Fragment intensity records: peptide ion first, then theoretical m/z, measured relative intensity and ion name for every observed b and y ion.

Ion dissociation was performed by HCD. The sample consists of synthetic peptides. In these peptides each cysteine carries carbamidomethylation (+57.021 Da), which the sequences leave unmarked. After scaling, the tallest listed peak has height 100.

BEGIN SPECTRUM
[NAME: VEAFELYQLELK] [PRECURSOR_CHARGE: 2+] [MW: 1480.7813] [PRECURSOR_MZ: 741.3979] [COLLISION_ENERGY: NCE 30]
# Peak m/z	Height	ion
147.113	8	y1
229.118	100	b2
260.197	15	y2
300.155	57	b3
389.239	11	y3
447.224	5	b4
502.324	19	y4
518.290	2	y8 2+
576.266	4	b5
591.824	3	y9 2+
630.382	18	y5
689.350	3	b6
793.445	60	y6
852.414	1	b7
906.529	54	y7
980.472	1	b8
1035.572	61	y8
1182.641	41	y9
1222.599	1	b10
1253.678	70	y10
1382.720	7	y11
END SPECTRUM

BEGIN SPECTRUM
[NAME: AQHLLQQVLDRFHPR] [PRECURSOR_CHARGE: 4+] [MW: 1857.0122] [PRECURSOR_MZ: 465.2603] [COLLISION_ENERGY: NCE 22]
# Peak m/z	Height	ion
175.119	1	y1
200.103	5	b2
238.138	1	y5 3+
272.172	4	y2
282.169	5	b5 2+
314.175	2	y7 3+
337.162	4	b3
346.198	17	b6 2+
347.198	4	y8 3+
356.704	4	y5 2+
389.884	3	y9 3+
410.227	22	b7 2+
414.217	10	y6 2+
432.570	5	y10 3+
450.246	11	b4
459.761	11	b8 2+
470.265	4	y11 3+
470.759	100	y7 2+
507.960	3	y12 3+
520.293	78	y8 2+
529.623	2	b13 3+
553.646	25	y13 3+
563.330	16	b5
584.323	82	y9 2+
596.332	3	y14 3+
648.352	14	y10 2+
691.389	12	b6
704.894	1	y11 2+
725.402	1	b12 2+
761.436	1	y12 2+
819.447	12	b7
918.516	1	b8
END SPECTRUM

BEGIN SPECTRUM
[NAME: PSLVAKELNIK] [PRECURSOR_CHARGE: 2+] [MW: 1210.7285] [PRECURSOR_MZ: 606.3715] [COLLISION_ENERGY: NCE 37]
# Peak m/z	Height	ion
147.113	41	y1
185.092	87	b2
260.197	19	y2
298.176	75	b3
372.734	3	y6 2+
374.240	28	y3
397.245	19	b4
408.253	9	y7 2+
457.787	12	y8 2+
487.324	33	y4
514.329	11	y9 2+
557.845	15	y10 2+
596.377	3	b6
616.366	37	y5
725.419	8	b7
744.461	38	y6
815.499	100	y7
838.503	9	b8
914.567	51	y8
952.546	14	b9
1027.651	17	y9
1114.683	21	y10
END SPECTRUM

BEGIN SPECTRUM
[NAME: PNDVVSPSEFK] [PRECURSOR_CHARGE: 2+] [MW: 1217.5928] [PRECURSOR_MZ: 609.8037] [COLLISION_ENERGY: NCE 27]
# Peak m/z	Height	ion
147.113	15	y1
212.103	45	b2
294.181	18	y2
327.130	59	b3
423.224	4	y3
426.198	64	b4
525.267	26	b5
607.309	35	y5
612.299	10	b6
694.341	86	y6
793.409	100	y7
892.477	29	y8
925.426	7	b9
1007.504	53	y9
1072.495	5	b10
1121.547	39	y10
END SPECTRUM

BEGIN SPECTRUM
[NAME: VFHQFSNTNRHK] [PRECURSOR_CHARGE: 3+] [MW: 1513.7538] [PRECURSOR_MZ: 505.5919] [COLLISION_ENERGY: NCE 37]
# Peak m/z	Height	ion
147.113	50	y1
284.172	10	y2
384.203	51	b3
385.207	20	y6 2+
428.723	13	y7 2+
502.257	41	y8 2+
512.262	25	b4
554.316	37	y4
566.286	39	y9 2+
634.816	57	y10 2+
655.363	41	y5
659.330	10	b5
708.350	9	y11 2+
769.406	32	y6
856.438	65	y7
1003.507	100	y8
1131.565	54	y9
END SPECTRUM

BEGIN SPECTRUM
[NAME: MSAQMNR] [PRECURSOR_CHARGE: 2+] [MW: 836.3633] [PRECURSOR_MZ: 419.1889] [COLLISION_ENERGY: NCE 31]
# Peak m/z	Height	ion
175.119	33	y1
219.080	9	b2
420.202	22	y3
548.261	28	y4
619.298	73	y5
706.330	100	y6
END SPECTRUM